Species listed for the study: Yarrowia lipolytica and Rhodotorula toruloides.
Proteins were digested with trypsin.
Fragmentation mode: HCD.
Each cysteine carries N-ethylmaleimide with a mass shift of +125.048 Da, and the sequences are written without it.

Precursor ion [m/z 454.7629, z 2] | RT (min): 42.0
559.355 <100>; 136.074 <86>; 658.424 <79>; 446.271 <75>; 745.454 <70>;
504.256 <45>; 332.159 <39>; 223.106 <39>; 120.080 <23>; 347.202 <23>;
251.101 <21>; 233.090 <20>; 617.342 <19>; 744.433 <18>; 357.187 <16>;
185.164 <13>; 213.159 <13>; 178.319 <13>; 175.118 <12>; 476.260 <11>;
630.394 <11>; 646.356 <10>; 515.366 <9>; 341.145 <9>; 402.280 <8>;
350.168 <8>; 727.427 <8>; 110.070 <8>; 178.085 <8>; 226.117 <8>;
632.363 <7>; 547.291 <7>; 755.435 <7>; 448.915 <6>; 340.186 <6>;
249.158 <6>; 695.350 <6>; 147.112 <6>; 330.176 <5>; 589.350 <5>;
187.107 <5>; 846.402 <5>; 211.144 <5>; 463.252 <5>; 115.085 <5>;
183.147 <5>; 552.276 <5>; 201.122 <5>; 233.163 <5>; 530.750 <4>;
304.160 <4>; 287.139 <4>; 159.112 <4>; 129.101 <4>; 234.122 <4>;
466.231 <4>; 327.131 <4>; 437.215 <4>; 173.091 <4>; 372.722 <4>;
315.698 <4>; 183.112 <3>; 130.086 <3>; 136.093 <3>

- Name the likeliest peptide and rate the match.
  YSVLVTAR
Conf.: 99%
Not ruled out: nothing close

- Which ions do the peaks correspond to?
  immonium Y 136.074
int. SV-CO 159.112
int. TA 173.091
y1 175.118
int. VT-H2O 183.112
int. VL-CO 185.164
int. SV 187.107
int. VT 201.122
int. VL 213.159
a2 223.106
b2-H2O 233.090
b2 251.101
y3-NH3 330.176
b3-H2O 332.159
y3 347.202
b3 350.168
y4 446.271
b4 463.252
y5 559.355
y6 658.424
y7 745.454
Probably mixed in: REAFINDLVRK/3 at m/z 454.26, with y1 147.112, b3 357.187, y3 402.280, b4 504.256, y4 515.366, b5 617.342, y5 630.394, y6 744.433, b7 846.402